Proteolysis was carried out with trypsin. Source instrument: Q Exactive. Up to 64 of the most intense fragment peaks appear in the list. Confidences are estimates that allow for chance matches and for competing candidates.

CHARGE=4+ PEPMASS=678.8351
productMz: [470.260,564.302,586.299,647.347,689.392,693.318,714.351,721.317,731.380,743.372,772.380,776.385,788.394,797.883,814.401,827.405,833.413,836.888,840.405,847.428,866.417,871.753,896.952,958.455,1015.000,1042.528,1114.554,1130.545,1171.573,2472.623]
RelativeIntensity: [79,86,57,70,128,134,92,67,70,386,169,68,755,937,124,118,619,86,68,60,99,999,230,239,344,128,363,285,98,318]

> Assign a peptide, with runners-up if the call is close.
VDGNVAQLDKESGEVESEHSGLKER (99%)

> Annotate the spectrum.
y24^3+ 871.753
y23^3+ 833.413
y20^3+ 743.372
y20^2+ 1114.554
y18^2+ 1015.000
y17^2+ 958.455
y14^2+ 772.380
y6 689.392
y9 1042.528
y22^3+ 814.401
y10 1171.573
y15^2+ 836.888
y21^3+ 776.385
y10^2+ 586.299